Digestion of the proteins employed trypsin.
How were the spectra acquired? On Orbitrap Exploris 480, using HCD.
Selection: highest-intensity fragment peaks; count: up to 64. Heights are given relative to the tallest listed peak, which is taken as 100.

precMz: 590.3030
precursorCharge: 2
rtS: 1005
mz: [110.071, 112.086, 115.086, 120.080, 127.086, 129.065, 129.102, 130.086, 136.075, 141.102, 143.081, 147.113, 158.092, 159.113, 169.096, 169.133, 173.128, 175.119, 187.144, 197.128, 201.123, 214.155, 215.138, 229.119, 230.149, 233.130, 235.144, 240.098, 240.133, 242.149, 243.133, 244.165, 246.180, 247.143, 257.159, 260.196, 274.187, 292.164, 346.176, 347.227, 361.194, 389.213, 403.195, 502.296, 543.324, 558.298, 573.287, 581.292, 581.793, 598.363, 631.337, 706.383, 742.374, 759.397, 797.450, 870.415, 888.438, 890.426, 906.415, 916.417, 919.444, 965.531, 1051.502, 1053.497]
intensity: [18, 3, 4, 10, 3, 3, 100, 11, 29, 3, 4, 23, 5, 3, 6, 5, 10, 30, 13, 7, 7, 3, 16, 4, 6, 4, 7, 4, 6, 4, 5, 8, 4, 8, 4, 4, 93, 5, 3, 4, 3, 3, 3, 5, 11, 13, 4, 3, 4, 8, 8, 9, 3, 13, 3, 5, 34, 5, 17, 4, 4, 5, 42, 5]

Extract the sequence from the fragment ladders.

A neutral mass of 1178.591 Da follows from the precursor at m/z 590.3030 with charge 2+.

y series | from C-terminus | start H2O + H+ (19.018):
y1 175.119: +156.101 = R
y2 274.187: +99.068 = V
y3 389.213: +115.026 = D
y4 502.296: +113.083 = L/I
y5 631.337: +129.041 = E
y6 759.397: +128.060 = Q
y7 888.438: +129.041 = E
y8 1051.502: +163.064 = Y
Step from the final y ion to the whole peptide (MH+): 128.10 = K

Series: b; read from: N-terminus; start: a proton (1.007):
b2 292.164: +291.157 = perhaps K + Y (order unknown)
b? 906.415: +614.251 = residues left unassigned
Last b ion to whole peptide (MH+, less water): 255.17 = perhaps R + V (order unknown)

The match is the peptide KYEQEIDVR. Its calculated mass is 1178.593 Da. The masses do not tell L from I, so that choice is not read from the ladders.

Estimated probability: 0.99
Peak identities:
ion	m/z
imm(R-NH3)	112.086
imm(Y)	136.075
y1-NH3	158.092
y1	175.119
internal ID-CO	201.123
internal EI-CO	215.138
internal ID	229.119
internal EI	243.133
y2-NH3	257.159
y2	274.187
b2	292.164
y3	389.213
b3-H2O	403.195
y4	502.296
parent-H2O²⁺	581.292
parent-NH3²⁺	581.793
y5	631.337
y6-NH3	742.374
y6	759.397
y7	888.438
b7	906.415
y8	1051.502